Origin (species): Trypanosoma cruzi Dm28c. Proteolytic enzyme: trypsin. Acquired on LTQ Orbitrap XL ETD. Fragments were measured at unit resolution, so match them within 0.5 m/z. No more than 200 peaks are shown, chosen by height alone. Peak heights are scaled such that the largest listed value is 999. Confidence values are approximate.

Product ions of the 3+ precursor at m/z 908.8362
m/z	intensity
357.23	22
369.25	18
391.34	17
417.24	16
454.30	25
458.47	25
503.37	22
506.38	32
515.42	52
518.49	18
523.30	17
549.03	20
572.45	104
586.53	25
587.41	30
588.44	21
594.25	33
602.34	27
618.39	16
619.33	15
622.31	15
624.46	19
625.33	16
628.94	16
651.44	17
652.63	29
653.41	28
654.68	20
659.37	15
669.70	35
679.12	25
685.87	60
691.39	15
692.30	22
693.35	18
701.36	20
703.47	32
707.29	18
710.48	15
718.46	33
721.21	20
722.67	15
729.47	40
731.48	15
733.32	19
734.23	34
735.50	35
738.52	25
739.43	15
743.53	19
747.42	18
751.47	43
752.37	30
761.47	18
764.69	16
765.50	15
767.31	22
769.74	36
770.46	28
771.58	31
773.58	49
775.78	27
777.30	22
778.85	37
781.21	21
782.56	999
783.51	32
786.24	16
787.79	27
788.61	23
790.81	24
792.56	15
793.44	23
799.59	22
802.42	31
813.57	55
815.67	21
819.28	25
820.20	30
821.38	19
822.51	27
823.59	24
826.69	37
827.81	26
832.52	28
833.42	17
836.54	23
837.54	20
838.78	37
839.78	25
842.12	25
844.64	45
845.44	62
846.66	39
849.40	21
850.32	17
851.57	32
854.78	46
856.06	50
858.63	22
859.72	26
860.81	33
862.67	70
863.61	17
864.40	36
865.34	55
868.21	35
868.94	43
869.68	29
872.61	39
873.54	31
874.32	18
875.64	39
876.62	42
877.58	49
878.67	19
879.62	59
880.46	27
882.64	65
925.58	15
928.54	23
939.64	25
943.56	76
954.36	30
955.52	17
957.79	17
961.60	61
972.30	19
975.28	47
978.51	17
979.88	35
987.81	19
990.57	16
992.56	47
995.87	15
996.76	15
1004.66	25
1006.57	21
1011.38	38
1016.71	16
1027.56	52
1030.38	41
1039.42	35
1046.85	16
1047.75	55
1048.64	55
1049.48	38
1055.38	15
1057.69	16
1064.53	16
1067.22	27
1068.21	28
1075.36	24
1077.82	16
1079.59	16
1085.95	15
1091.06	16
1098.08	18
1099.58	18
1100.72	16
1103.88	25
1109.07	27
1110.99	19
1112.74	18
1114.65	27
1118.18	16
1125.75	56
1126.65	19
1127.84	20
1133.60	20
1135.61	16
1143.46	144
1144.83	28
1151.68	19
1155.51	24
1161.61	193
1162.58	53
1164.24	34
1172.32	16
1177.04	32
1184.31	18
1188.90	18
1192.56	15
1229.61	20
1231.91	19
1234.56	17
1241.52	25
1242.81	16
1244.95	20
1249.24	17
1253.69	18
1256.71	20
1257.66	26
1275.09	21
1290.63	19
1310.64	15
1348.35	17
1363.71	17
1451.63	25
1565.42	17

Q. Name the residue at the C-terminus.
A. Arginine [R].

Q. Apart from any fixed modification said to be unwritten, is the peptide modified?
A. None to report.

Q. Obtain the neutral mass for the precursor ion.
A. The neutral mass is 2723.487 Da, from (m/z − 1.00728) × 3.

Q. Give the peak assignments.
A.
782.56  y16++
1161.61  b12
572.45  y6
943.56  b10-H2O
961.60  b10
813.57  y9
1162.58  b12 iso1
515.42  y5
587.41  b6-H2O
458.47  y4
928.54  y10

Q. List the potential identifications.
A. IVFGSTVASVSLPPQDVVDGALGGAVLR (prob. 0.99)

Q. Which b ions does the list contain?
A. b10 and b12.

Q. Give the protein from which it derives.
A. Monooxygenase (TCDM_01938, V5B825), residues 197 to 224.

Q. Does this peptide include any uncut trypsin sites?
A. The peptide contains none.

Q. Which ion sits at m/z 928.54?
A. It is y10 at m/z 928.54: the last 10 residues (DGALGGAVLR), charge 1+.